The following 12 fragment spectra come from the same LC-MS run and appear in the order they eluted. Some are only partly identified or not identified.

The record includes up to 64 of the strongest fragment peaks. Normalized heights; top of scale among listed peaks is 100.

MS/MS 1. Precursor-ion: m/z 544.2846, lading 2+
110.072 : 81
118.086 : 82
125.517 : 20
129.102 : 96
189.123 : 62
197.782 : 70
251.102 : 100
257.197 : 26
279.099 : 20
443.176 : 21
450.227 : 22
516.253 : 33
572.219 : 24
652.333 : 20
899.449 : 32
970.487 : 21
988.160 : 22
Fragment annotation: 118.09 (y1 +V); 189.12 (y2 +A); 257.20 (b2 +KK); 899.45 (b8); 450.23 (b8++); 970.49 (b9 +A); 443.18 (internal PSEE); 572.22 (internal PSEEE)
ID: KKPSEEEAAV
Confidence in the match: medium

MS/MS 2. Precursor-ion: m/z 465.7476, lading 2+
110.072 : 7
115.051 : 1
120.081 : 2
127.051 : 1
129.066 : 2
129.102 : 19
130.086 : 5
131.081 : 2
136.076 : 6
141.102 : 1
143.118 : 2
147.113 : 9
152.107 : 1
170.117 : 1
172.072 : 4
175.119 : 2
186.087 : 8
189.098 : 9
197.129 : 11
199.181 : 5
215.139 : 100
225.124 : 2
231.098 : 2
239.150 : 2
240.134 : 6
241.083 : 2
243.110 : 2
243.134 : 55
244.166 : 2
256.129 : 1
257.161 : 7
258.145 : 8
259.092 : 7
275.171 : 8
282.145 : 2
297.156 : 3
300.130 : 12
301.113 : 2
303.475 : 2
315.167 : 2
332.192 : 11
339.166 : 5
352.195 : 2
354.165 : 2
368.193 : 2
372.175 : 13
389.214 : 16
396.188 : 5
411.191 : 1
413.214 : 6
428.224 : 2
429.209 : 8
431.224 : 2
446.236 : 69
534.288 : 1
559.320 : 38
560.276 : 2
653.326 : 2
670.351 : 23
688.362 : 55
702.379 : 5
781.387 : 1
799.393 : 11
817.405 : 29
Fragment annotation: 147.11 (y1 +K); 275.17 (y2 +Q); 332.19 (y3 +G); 389.21 (y4 +G); 446.24 (y5 +G); 559.32 (y6 +I); 688.36 (y7 +E); 817.41 (y8 +E); 243.13 (b2 +LE); 372.18 (b3 +E); 129.10 (y1-H2O); 130.09 (y1-NH3); 257.16 (y2-H2O); 258.15 (y2-NH3); 315.17 (y3-NH3); 429.21 (y5-NH3); 670.35 (y7-H2O); 799.39 (y8-H2O); 225.12 (b2-H2O); 354.17 (b3-H2O); 215.14 (a2); 115.05 (internal GG); 172.07 (internal GGG); 186.09 (internal GQ); 231.10 (internal EE-CO); 241.08 (internal EE-H2O); 243.11 (internal GGQ); 259.09 (internal EE); 300.13 (internal GGGQ)
ID: LEEIGGGQK
Confidence in the match: high

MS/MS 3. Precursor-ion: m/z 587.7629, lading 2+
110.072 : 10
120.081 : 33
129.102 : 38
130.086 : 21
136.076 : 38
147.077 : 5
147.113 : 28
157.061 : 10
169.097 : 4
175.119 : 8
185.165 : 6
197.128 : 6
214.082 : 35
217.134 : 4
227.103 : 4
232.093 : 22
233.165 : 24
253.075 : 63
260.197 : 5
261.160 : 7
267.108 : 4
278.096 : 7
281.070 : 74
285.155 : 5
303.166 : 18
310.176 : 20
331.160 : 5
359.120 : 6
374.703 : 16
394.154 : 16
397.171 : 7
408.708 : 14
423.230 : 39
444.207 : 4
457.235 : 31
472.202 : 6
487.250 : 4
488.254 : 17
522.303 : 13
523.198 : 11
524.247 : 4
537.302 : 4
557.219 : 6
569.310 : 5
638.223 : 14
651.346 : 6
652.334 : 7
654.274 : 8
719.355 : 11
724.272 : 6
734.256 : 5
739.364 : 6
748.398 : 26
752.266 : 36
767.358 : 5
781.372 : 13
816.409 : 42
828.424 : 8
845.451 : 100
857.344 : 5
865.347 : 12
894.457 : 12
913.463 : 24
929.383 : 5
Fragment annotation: 147.11 (y1 +K); 310.18 (y2 +Y); 537.30 (y4 +NL); 652.33 (y5 +D); 781.37 (y6 +E); 894.46 (y7 +L); 281.07 (b2 +C(+39.99)H); 394.15 (b3 +L); 523.20 (b4 +E); 638.22 (b5 +D); 752.27 (b6 +N); 865.35 (b7 +L); 129.10 (y1-H2O); 130.09 (y1-NH3); 734.26 (b6-H2O); 253.08 (a2); 724.27 (a6); 359.12 (internal EDN); 472.20 (internal LEDN); 110.07 (immonium H); 136.08 (immonium Y)
ID: C(+39.99)HLEDNLYK
Confidence in the match: medium

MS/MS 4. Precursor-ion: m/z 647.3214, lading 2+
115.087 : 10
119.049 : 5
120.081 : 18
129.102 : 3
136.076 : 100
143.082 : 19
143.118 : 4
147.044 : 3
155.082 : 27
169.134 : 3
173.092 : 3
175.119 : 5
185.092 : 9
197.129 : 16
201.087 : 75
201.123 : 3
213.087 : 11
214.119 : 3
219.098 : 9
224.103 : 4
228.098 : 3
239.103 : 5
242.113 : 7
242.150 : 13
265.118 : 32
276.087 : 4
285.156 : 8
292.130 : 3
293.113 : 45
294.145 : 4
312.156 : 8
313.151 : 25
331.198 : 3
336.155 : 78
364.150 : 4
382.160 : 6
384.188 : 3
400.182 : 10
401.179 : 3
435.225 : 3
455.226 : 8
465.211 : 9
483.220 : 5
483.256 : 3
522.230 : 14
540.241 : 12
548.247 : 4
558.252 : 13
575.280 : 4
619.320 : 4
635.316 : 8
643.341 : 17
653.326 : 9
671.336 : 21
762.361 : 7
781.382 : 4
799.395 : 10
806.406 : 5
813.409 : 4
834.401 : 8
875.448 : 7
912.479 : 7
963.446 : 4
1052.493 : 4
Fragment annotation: 219.10 (y2 +EA); 382.16 (y3 +Y); 1052.49 (y11); 143.08 (b2 +AA); 242.15 (b3 +V); 483.26 (b6 +PSG); 799.40 (b10); 912.48 (b11 +I); 201.09 (y2-H2O); 364.15 (y3-H2O); 781.38 (b10-H2O); 115.09 (a2); 224.10 (internal PSG-H2O); 242.11 (internal PSG); 313.15 (internal PSGA); 400.18 (internal PSGAS); 435.23 (internal TGIY); 136.08 (immonium Y)
ID: AAVPSGASTGIYEA
Confidence in the match: high

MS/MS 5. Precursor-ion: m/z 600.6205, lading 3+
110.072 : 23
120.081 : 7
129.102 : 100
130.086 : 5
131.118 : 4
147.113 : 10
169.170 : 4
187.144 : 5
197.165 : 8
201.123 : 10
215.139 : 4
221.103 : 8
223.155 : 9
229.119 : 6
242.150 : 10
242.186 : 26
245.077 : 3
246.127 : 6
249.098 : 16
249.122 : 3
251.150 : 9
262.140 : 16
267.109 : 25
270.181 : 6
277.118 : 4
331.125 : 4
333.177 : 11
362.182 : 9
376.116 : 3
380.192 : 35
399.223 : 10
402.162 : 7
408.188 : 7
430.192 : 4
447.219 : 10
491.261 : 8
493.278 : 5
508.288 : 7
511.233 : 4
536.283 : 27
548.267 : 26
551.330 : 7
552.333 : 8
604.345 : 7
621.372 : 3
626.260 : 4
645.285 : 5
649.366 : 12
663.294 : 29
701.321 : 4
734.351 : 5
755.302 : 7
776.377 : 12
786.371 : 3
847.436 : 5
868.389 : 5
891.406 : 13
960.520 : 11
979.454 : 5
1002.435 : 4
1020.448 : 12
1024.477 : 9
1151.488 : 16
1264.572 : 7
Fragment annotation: 147.11 (y1 +K); 262.14 (y2 +D); 333.18 (y3 +A); 447.22 (y4 +N); 548.27 (y5 +T); 663.29 (y6 +D); 776.38 (y7 +L); 891.41 (y8 +D); 1020.45 (y9 +E); 1151.49 (y10 +M); 1264.57 (y11 +I); 701.32 (y12++ +H); 270.18 (b2 +(+57.02)-VI); 399.22 (b3 +E); 536.28 (b4 +H); 649.37 (b5 +I); 1024.48 (b8 +MED); 130.09 (y1-NH3); 430.19 (y4-NH3); 645.29 (y6-H2O); 1002.44 (y9-H2O); 129.10 (a1); 242.19 (a2); 508.29 (a4); 621.37 (a5); 201.12 (internal DL-CO); 223.16 (internal HI-CO); 229.12 (internal DL); 245.08 (internal ED); 249.10 (internal EH-H2O); 251.15 (internal HI); 267.11 (internal EH); 331.13 (internal DTN); 362.18 (internal IEH-H2O); 376.12 (internal MED); 380.19 (internal IEH); 402.16 (internal DTNA); 493.28 (internal IEHI); 511.23 (internal EHIM); 110.07 (immonium H)
ID: (+57.02)-VIEHIMEDLDTNADK
Confidence in the match: medium

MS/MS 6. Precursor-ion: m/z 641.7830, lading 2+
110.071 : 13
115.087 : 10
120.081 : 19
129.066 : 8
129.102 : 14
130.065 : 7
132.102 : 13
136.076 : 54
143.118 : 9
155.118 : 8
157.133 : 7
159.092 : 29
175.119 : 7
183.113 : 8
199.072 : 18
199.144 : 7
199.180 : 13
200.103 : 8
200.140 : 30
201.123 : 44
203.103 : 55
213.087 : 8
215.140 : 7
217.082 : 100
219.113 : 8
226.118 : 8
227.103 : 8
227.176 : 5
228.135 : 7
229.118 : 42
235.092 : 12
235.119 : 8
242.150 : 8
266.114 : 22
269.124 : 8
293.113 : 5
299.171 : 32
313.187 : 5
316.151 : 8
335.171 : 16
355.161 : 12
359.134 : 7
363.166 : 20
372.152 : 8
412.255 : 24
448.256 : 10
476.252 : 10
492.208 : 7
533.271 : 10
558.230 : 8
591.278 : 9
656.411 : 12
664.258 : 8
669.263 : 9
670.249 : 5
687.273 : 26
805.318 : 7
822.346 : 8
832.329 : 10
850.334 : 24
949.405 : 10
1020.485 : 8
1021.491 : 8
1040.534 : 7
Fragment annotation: 235.09 (y2 +ES); 359.13 (b3 +WGD); 558.23 (b6 +AGA); 687.27 (b7 +E); 850.33 (b8 +Y); 949.41 (b9 +V); 217.08 (y2-H2O); 316.15 (y3-H2O); 669.26 (b7-H2O); 832.33 (b8-H2O); 822.35 (a8); 200.10 (internal AGA); 136.08 (immonium Y); 159.09 (immonium W)
ID: WGDAGAEYVVES
Confidence in the match: high

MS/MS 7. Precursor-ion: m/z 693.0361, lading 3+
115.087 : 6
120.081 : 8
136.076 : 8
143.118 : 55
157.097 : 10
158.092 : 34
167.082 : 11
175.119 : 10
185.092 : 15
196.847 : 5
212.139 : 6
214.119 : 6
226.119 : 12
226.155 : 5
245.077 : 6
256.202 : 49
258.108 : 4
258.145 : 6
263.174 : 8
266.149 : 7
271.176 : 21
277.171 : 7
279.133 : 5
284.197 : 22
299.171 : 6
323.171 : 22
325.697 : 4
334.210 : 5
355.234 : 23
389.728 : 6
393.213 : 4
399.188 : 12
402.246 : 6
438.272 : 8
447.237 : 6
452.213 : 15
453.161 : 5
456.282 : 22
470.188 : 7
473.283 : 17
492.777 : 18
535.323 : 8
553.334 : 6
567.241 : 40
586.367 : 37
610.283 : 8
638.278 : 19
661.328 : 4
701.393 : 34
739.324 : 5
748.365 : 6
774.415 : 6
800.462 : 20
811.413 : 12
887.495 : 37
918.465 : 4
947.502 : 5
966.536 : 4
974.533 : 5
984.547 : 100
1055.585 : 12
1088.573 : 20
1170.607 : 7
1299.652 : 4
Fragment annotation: 175.12 (y1 +R); 402.25 (y3 +NI); 473.28 (y4 +A); 586.37 (y5 +I); 701.39 (y6 +D); 800.46 (y7 +V); 887.50 (y8 +S); 984.55 (y9 +P); 492.78 (y9++); 1055.59 (y10 +A); 1170.61 (y11 +D); 1299.65 (y12 +E); 811.41 (y15++ +PPQ); 284.20 (b2 +(+57.02)-IL); 355.23 (b3 +A); 456.28 (b4 +T); 553.33 (b5 +P); 158.09 (y1-NH3); 271.18 (y2-NH3); 966.54 (y9-H2O); 438.27 (b4-H2O); 535.32 (b5-H2O); 143.12 (a1); 256.20 (a2); 157.10 (internal PS-CO); 167.08 (internal PS-H2O); 185.09 (internal PS); 226.12 (internal PQ); 245.08 (internal ED); 258.11 (internal QE); 299.17 (internal IAN); 323.17 (internal PPQ); 399.19 (internal PSVD); 452.21 (internal PPQE); 470.19 (internal PQED); 567.24 (internal PPQED); 638.28 (internal PPQEDA)
ID: (+57.02)-ILATPPQEDAPSVDIANIR
Confidence in the match: medium

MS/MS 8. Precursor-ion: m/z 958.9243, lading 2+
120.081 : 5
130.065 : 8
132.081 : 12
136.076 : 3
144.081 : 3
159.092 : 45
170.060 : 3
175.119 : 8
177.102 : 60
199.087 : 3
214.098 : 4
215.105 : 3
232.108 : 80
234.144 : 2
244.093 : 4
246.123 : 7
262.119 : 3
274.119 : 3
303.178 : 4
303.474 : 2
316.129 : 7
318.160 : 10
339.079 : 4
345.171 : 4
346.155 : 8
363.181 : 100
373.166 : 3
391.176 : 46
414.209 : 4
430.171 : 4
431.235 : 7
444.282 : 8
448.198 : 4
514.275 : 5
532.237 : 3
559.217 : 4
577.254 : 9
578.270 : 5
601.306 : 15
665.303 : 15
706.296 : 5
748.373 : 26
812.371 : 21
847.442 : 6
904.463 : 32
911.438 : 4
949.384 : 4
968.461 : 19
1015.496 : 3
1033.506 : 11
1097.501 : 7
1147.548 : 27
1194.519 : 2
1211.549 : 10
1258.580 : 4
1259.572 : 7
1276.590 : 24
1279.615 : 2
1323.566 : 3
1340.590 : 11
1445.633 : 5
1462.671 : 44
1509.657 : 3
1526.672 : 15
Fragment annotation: 175.12 (y1 +R); 303.18 (y2 +Q); 431.24 (y3 +Q); 578.27 (y4 +M(+15.99)); 665.30 (y5 +S); 812.37 (y6 +F); 911.44 (y7 +V); 968.46 (y8 +G); 1097.50 (y9 +E); 1211.55 (y10 +N); 1340.59 (y11 +E); 1526.67 (y12 +W); 391.18 (b2 +(+57.02)-FW); 577.25 (b3 +W); 706.30 (b4 +E); 949.38 (b6 +NE); 414.21 (y3-NH3); 514.28 (y4-CH4SO); 601.31 (y5-CH4SO); 748.37 (y6-CH4SO); 847.44 (y7-CH4SO); 904.46 (y8-CH4SO); 1033.51 (y9-CH4SO); 1147.55 (y10-CH4SO); 1194.52 (y10-NH3); 1276.59 (y11-CH4SO); 1323.57 (y11-NH3); 1462.67 (y12-CH4SO); 373.17 (b2-H2O); 177.10 (a1); 363.18 (a2); 244.09 (internal EN); 316.13 (internal WE); 430.17 (internal WEN); 559.22 (internal WENE); 120.08 (immonium F); 159.09 (immonium W)
ID: (+57.02)-FWWENEGVFSM(+15.99)QQR
Confidence in the match: medium

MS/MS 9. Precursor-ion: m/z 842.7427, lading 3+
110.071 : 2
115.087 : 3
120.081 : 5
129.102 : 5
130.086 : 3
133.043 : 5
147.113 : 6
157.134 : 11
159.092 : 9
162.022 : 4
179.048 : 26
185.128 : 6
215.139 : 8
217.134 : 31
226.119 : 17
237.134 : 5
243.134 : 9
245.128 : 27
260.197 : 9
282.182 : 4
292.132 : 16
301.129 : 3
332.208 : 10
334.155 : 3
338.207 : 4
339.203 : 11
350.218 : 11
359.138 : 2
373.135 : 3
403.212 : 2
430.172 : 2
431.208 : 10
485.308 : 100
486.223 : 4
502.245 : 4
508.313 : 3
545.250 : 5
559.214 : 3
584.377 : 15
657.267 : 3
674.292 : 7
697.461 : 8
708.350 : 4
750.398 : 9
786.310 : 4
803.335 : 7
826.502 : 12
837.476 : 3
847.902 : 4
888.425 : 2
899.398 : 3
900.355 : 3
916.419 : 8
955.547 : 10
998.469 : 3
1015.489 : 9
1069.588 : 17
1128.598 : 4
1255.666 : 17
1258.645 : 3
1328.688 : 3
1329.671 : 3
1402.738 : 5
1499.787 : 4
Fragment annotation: 179.05 (y1 +C(+57.02)); 292.13 (y2 +L); 237.13 (b2 +HV); 350.22 (b3 +I); 708.35 (b6 +PM(+15.99)N); 847.90 (b15++); 332.21 (b3-H2O); 888.43 (b16-H2O++); 110.07 (immonium H); 120.08 (immonium F); 133.04 (immonium C(cam))
ID: HVIPM(+15.99)NPNTNDLFNAVGDGIVLC(+57.02)
Confidence in the match: fairly high

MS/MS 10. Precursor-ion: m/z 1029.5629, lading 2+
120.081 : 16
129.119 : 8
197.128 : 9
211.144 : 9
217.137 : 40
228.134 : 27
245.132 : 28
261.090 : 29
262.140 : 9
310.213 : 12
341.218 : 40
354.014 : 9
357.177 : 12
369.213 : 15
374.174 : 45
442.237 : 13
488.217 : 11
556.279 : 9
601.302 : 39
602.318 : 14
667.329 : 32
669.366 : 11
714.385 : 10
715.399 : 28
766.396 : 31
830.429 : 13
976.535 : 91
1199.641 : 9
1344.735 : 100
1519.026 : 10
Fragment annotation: 262.14 (y2 +DK); 667.33 (y5 +YEL); 766.40 (y6 +V); 976.54 (y8 +PI); 1344.74 (y12); 245.13 (b2 +IM); 374.17 (b3 +E); 601.30 (b5 +LN); 714.39 (b6 +L); 217.14 (a2); 211.14 (internal LP); 228.13 (internal LN); 261.09 (internal ME); 310.21 (internal PIV); 341.22 (internal LNL); 357.18 (internal ELN); 369.21 (internal LPTG); 488.22 (internal MELN); 602.32 (internal PIVYE); 715.40 (internal PIVYEL)
ID: IMELNLPTGIPIVYELDK
Confidence in the match: fairly high

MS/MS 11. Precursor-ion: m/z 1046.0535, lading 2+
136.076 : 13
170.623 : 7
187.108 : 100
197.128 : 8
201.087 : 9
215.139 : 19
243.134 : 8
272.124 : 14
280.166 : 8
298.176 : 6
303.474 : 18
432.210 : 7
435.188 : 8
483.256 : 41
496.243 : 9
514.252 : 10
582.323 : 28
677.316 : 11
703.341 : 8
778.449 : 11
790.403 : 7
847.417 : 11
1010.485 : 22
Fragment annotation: 187.11 (y2 +PA); 243.13 (b2 +EI); 514.25 (b5 +AEA); 677.32 (b6 +Y); 790.40 (b7 +L); 847.42 (b8 +G); 1010.49 (b9 +Y); 496.24 (b5-H2O); 215.14 (a2); 197.13 (internal PV); 201.09 (internal AE); 272.12 (internal AEA); 280.17 (internal PVT-H2O); 298.18 (internal PVT); 435.19 (internal AEAY); 483.26 (internal PVTNA); 582.32 (internal PVTNAV); 136.08 (immonium Y)
ID: EIAEAYLGYPVTNAVITVPA
Confidence in the match: fairly high

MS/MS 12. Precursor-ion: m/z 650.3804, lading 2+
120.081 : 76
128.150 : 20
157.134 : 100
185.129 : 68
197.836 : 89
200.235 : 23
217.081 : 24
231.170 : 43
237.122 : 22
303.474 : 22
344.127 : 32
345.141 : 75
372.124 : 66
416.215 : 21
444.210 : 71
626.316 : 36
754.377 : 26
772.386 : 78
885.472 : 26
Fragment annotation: 231.17 (y2 +LV); 217.08 (b2 +TD); 345.14 (b3 +Q); 444.21 (b4 +V); 772.39 (b7 +IQS); 885.47 (b8 +L); 754.38 (b7-H2O); 416.22 (a4)
ID: TDQVIQSLIALV
Confidence in the match: high

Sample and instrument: Origin (species): Homo sapiens. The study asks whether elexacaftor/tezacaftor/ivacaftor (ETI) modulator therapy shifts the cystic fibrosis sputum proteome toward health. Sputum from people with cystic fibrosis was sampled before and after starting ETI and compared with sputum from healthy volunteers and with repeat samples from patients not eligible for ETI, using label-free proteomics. Cleavage enzyme: trypsin. The data come from Q Exactive HF.